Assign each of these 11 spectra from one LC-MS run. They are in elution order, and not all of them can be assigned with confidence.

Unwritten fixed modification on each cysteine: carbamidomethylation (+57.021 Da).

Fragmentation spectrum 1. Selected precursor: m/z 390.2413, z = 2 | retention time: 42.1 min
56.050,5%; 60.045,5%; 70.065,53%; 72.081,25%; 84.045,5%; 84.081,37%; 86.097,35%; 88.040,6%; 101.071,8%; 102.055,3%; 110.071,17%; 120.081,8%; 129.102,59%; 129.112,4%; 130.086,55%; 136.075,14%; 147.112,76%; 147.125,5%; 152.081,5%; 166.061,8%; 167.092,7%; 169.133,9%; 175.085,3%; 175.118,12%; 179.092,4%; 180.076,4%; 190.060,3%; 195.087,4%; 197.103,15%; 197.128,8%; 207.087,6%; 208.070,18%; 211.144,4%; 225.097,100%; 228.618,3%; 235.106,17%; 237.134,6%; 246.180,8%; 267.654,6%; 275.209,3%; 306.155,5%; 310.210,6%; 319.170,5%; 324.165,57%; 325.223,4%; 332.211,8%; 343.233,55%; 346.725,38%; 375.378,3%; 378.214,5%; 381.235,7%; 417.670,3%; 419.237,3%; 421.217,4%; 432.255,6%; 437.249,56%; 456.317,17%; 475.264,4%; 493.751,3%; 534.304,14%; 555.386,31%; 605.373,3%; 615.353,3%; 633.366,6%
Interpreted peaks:
147.11	y1
246.18	y2
343.23	y3
456.32	y4
555.39	y5
346.73	y6(2+)
225.10	b2
324.17	b3
437.25	b4
534.30	b5
267.65	b5(2+)
633.37	b6
129.10	y1-H2O
130.09	y1-NH3
325.22	y3-H2O
207.09	b2-H2O
306.16	b3-H2O
419.24	b4-H2O
615.35	b6-H2O
60.05	a1
197.10	a2
605.37	a6
381.24	parent-H2O(2+)
169.13	int. PV-CO
197.13	int. PV
211.14	int. LP
237.13	int. HV
310.21	int. VLP
70.07	immonium P
72.08	immonium V
84.08	immonium K-NH3
86.10	immonium L/I
110.07	immonium H
Suggested sequence: SHVLPVK - possible / SHVIPVK - possible
Mass alone cannot separate the I and L versions.
Neutral mass: 778.468 Da

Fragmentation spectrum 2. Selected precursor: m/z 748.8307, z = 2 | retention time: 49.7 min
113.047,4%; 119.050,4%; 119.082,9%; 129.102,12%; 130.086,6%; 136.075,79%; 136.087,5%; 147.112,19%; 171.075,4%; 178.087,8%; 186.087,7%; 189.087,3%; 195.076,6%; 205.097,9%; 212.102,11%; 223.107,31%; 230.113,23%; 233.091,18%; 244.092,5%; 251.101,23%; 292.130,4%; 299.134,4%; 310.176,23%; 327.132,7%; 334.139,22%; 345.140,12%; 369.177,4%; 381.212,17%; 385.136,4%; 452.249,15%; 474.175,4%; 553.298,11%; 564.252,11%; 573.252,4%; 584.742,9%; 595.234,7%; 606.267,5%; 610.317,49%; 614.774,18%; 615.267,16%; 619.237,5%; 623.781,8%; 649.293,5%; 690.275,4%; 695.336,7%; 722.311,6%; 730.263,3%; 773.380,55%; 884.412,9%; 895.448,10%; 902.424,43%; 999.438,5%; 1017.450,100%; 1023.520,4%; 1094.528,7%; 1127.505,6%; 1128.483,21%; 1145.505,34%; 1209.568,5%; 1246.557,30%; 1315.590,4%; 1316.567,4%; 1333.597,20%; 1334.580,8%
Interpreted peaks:
147.11	y1
310.18	y2
381.21	y3
452.25	y4
553.30	y5
610.32	y6
773.38	y7
902.42	y8
1017.45	y9
1145.51	y10
573.25	y10(2+)
1246.56	y11
623.78	y11(2+)
1333.60	y12
251.10	b2
595.23	b5
129.10	y1-H2O
130.09	y1-NH3
884.41	y8-H2O
999.44	y9-H2O
1127.51	y10-H2O
1128.48	y10-NH3
564.25	y10-H2O(2+)
614.77	y11-H2O(2+)
615.27	y11-NH3(2+)
1316.57	y12-NH3
233.09	b2-H2O
334.14	b3-H2O
223.11	a2
171.08	int. ST-H2O
189.09	int. ST
212.10	int. TQ-H2O
230.11	int. TQ
244.09	int. QD
327.13	int. TQD-H2O
345.14	int. TQD
136.08	immonium Y
Suggested sequence: YSTQDEYGTAAYK - confident
Modifications: none; Calculated monoisotopic mass: 1495.6467 Da; Mass error: +0.1 ppm; Matched intensity: 84%; Neutral mass: 1495.647 Da

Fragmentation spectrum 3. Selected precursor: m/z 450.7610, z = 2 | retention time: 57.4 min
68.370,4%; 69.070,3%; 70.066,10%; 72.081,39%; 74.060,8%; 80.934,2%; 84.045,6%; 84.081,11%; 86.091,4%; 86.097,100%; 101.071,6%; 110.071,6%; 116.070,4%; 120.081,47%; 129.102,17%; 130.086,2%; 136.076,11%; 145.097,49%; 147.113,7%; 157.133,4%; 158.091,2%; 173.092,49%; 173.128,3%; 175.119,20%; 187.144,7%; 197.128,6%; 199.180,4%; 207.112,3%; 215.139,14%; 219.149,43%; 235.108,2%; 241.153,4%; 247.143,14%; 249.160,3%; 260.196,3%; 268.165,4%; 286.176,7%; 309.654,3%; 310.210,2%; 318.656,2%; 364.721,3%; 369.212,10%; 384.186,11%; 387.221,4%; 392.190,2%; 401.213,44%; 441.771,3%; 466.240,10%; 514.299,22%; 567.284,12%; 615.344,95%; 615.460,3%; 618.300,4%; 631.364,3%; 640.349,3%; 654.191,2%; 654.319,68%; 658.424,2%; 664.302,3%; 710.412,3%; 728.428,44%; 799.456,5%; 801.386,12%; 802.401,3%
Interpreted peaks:
175.12	y1
401.21	y3
514.30	y4
615.34	y5
728.43	y6
364.72	y6(2+)
173.09	b2
286.18	b3
387.22	b4
158.09	y1-NH3
384.19	y3-NH3
710.41	y6-H2O
268.17	b3-H2O
369.21	b4-H2O
74.06	a1
145.10	a2
187.14	int. IT-CO
197.13	int. IT-H2O
215.14	int. IT
70.07	immonium P
84.05	immonium E-H2O
86.10	immonium L/I
Suggested sequence: TAITIPER - confident
Modifications: none; Calculated monoisotopic mass: 899.5076 Da; Mass error: -0.2 ppm; Matched intensity: 57%; Neutral mass: 899.507 Da

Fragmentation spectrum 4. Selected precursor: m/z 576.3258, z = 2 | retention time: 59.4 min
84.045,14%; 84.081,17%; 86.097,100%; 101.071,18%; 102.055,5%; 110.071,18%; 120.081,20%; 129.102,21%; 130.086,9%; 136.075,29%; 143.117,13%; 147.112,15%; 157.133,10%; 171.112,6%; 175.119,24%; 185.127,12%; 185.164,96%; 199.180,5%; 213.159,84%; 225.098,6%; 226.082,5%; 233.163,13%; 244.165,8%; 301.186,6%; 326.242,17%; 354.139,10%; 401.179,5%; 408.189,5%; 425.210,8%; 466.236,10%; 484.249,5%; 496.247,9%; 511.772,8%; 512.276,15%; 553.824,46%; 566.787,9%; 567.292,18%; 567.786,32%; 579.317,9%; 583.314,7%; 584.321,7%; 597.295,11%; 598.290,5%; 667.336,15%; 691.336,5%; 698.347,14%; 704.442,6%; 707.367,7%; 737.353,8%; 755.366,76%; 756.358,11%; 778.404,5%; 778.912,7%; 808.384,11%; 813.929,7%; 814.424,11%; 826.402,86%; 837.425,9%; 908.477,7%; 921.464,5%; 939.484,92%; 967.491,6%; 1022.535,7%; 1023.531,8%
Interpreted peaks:
175.12	y1
425.21	y3
496.25	y4
597.30	y5
698.35	y6
755.37	y7
826.40	y8
939.48	y9
213.16	b2
326.24	b3
408.19	y3-NH3
737.35	y7-H2O
808.38	y8-H2O
921.46	y9-H2O
185.16	a2
157.13	int. IA-CO
185.13	int. IA
86.10	immonium L/I
136.08	immonium Y
Suggested sequence: VIIAGTTAYSR - confident
Modifications: none; Calculated monoisotopic mass: 1150.6346 Da; Mass error: +2.1 ppm; Matched intensity: 59%; Neutral mass: 1150.637 Da

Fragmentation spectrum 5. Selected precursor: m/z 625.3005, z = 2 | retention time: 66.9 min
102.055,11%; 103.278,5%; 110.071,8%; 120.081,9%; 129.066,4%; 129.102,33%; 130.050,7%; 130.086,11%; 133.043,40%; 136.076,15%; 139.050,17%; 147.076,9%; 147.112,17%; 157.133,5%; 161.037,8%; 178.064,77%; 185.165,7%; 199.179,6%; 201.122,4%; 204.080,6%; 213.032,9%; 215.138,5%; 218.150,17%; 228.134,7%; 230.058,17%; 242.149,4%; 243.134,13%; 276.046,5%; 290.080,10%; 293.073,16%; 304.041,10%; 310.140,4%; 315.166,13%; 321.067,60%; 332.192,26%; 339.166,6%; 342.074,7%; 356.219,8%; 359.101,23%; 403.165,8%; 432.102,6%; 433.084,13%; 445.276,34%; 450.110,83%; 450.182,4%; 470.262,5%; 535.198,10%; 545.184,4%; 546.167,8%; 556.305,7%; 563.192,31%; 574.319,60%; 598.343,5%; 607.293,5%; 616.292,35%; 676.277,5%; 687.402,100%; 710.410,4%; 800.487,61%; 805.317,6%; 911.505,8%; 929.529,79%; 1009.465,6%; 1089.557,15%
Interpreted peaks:
147.11	y1
218.15	y2
332.19	y3
445.28	y4
574.32	y5
687.40	y6
800.49	y7
929.53	y8
1089.56	y9
321.07	b2
450.11	b3
563.19	b4
676.28	b5
805.32	b6
129.10	y1-H2O
130.09	y1-NH3
201.12	y2-NH3
315.17	y3-NH3
556.31	y5-H2O
432.10	b3-H2O
545.18	b4-H2O
133.04	a1
293.07	a2
535.20	a4
616.29	parent-H2O(2+)
215.14	int. EI-CO
228.13	int. LN
243.13	int. EI
290.08	int. CE
356.22	int. EII
403.17	int. CEI
470.26	int. IELN
102.06	immonium E
Suggested sequence: CCEIIELNAK - confident
Modifications: only the fixed ones; Calculated monoisotopic mass: 1248.5842 Da; Mass error: +1.8 ppm; Matched intensity: 72%; Neutral mass: 1248.586 Da

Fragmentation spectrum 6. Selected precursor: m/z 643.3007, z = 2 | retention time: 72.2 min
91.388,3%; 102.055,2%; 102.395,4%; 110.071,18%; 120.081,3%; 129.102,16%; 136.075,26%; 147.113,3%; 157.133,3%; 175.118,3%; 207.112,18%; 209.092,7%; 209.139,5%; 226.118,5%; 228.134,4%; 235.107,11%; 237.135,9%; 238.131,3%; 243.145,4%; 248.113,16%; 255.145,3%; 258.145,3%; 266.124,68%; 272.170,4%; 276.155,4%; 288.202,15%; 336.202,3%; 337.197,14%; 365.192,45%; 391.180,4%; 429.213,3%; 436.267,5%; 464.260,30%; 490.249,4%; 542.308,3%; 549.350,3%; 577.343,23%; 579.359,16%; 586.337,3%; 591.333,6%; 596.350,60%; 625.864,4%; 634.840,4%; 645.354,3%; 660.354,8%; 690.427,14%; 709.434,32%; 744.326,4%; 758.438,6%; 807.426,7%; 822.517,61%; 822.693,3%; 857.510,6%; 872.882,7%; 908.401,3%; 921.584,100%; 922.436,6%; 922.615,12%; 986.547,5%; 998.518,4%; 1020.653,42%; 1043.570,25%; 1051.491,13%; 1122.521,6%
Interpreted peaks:
147.11	y1
276.16	y2
391.18	y3
490.25	y4
660.35	y6
807.43	y7
1051.49	y9
1122.52	y10
235.11	b2
129.10	y1-H2O
258.15	y2-H2O
207.11	a2
102.06	immonium E
120.08	immonium F
136.08	immonium Y
Suggested sequence: YAEDFGIVDEK - probable
Modifications: none; Calculated monoisotopic mass: 1284.5874 Da; Mass error: -0.4 ppm; Matched intensity: 15%; Neutral mass: 1284.587 Da

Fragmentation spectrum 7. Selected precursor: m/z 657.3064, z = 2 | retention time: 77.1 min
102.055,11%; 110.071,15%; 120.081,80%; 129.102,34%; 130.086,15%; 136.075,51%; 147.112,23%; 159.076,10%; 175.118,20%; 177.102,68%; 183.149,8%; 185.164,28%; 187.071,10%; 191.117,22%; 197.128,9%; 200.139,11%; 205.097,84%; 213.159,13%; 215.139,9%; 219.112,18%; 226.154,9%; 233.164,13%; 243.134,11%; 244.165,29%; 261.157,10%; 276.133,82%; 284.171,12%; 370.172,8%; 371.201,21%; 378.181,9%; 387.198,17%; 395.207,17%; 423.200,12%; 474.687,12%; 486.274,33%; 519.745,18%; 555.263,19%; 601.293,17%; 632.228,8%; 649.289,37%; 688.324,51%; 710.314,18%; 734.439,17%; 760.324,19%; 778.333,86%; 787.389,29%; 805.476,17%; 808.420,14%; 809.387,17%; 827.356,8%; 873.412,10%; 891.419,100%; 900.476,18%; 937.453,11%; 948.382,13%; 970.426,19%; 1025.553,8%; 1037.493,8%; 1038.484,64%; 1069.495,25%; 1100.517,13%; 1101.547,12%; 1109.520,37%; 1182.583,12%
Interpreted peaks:
147.11	y1
284.17	y2
371.20	y3
649.29	y5
778.33	y6
891.42	y7
1038.48	y8
519.75	y8(2+)
1109.52	y9
555.26	y9(2+)
205.10	b2
276.13	b3
423.20	b4
129.10	y1-H2O
130.09	y1-NH3
760.32	y6-H2O
873.41	y7-H2O
177.10	a2
395.21	a4
191.12	int. FA-CO
215.14	int. LE-CO
219.11	int. FA
233.16	int. FL-CO
243.13	int. LE
261.16	int. FL
102.06	immonium E
110.07	immonium H
120.08	immonium F
136.08	immonium Y
Suggested sequence: GFAFLEYDSHK - probable
Modifications: none; Calculated monoisotopic mass: 1312.6088 Da; Mass error: -8.0 ppm; Matched intensity: 64%; Neutral mass: 1312.598 Da

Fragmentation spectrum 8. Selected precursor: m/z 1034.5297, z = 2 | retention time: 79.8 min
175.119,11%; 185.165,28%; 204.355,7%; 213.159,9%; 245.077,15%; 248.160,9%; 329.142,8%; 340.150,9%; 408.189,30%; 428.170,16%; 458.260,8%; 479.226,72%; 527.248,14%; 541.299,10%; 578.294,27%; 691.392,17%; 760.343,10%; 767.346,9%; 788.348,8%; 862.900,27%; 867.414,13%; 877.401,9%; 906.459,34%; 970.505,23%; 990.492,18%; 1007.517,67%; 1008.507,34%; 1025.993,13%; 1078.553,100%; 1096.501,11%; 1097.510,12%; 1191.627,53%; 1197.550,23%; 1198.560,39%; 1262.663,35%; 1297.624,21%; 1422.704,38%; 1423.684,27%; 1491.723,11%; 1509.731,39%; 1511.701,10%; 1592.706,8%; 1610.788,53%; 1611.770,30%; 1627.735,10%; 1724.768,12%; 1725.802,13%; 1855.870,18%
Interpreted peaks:
248.16	y2
408.19	y3
479.23	y4
578.29	y5
906.46	y8
1007.52	y9
1078.55	y10
1191.63	y11
1262.66	y12
1422.70	y13
1509.73	y14
1610.79	y15
1855.87	y18
213.16	b2
458.26	b5
877.40	b9
990.49	b10
1491.72	y14-H2O
541.30	b6-H2O
788.35	b8-H2O
185.17	a2
Suggested sequence: VISSATSCALATSQLVACTK - confident
Modifications: only the fixed ones; Calculated monoisotopic mass: 2067.0340 Da; Mass error: +5.2 ppm; Matched intensity: 60%; Neutral mass: 2067.045 Da

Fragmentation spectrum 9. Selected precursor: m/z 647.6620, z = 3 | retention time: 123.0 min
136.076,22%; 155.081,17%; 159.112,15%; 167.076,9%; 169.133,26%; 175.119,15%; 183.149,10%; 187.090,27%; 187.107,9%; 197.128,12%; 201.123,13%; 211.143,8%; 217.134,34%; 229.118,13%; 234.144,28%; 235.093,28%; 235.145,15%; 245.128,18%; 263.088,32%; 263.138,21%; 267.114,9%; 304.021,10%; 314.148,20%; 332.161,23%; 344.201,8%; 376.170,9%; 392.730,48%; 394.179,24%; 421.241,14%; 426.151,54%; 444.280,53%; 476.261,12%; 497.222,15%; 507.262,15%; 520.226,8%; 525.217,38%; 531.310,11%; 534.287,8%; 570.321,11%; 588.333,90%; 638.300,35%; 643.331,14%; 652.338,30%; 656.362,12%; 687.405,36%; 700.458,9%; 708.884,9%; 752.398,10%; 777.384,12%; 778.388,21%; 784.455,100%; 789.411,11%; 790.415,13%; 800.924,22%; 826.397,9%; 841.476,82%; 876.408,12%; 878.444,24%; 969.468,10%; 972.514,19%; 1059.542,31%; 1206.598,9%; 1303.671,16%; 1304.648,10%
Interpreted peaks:
234.14	y2
444.28	y4
531.31	y5
588.33	y6
687.41	y7
344.20	y7(2+)
784.46	y8
392.73	y8(2+)
841.48	y9
421.24	y9(2+)
972.51	y10
1059.54	y11
1206.60	y12
1303.67	y13
652.34	y13(2+)
708.88	y14(2+)
263.09	b2
426.15	b3
525.22	b4
638.30	b5
969.47	b8
570.32	y6-H2O
643.33	y13-H2O(2+)
235.09	a2
497.22	a4
155.08	int. GP
169.13	int. PV-CO
183.15	int. IP-CO
197.13	int. PV
201.12	int. LS
211.14	int. IP
217.13	int. PF-CO
235.15	int. YV-CO
245.13	int. PF
263.14	int. YV
314.15	int. PFS-H2O
332.16	int. PFS
394.18	int. MYV
507.26	int. MYVI
136.08	immonium Y
Suggested sequence: MMYVIPFSMGPVGSPLSK - confident
Modifications: none; Calculated monoisotopic mass: 1939.9610 Da; Mass error: +1.6 ppm; Matched intensity: 78%; Neutral mass: 1939.964 Da

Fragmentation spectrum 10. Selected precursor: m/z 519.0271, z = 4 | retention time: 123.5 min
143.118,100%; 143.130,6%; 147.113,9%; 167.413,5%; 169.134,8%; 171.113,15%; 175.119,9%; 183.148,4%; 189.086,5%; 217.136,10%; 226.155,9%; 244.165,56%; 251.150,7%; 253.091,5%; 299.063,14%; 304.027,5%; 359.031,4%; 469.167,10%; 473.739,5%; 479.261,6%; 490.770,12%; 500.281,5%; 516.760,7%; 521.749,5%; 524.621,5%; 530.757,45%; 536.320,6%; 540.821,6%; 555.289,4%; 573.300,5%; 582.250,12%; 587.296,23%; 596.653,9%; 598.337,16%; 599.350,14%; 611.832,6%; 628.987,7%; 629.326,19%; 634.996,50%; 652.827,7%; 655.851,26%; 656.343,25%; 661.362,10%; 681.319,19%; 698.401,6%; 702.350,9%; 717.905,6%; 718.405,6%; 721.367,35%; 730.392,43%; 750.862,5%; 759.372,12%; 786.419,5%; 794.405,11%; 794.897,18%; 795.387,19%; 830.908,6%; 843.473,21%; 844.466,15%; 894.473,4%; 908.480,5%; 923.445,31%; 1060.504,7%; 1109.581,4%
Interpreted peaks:
147.11	y1
244.17	y2
500.28	y5
599.35	y6
730.39	y7
843.47	y8
490.77	y9(2+)
1109.58	y10
555.29	y10(2+)
611.83	y11(2+)
661.36	y12(2+)
717.91	y13(2+)
524.62	y14(3+)
894.47	y16(2+)
596.65	y16(3+)
635.00	y17(3+)
171.11	b2
226.16	y2-H2O
143.12	a2
251.15	int. HL
253.09	int. DH
469.17	int. DTDH
479.26	int. VIEH
718.41	y13(2+) iso1
Suggested sequence: GLDTDHLVIEHIMVNAAPK - confident
Modifications: none; Calculated monoisotopic mass: 2072.0725 Da; Mass error: +3.3 ppm; Matched intensity: 46%; Neutral mass: 2072.079 Da

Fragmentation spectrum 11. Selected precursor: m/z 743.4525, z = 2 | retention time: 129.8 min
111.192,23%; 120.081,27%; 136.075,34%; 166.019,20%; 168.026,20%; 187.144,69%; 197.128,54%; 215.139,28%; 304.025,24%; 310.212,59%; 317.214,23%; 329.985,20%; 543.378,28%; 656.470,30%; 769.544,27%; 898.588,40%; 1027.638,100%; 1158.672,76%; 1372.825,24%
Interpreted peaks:
317.21	y3
543.38	y5
656.47	y6
769.54	y7
898.59	y8
1027.64	y9
1158.67	y10
1372.83	y12
215.14	b2
197.13	b2-H2O
310.21	b3-H2O
187.14	a2
Suggested sequence: LTLMEEILLLGLK - confident
Modifications: none; Calculated monoisotopic mass: 1484.8888 Da; Mass error: +1.1 ppm; Matched intensity: 77%; Neutral mass: 1484.890 Da

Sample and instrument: Enzymatic digestion was performed using trypsin. Peptides were fragmented with HCD and the spectra were recorded on Q Exactive HF.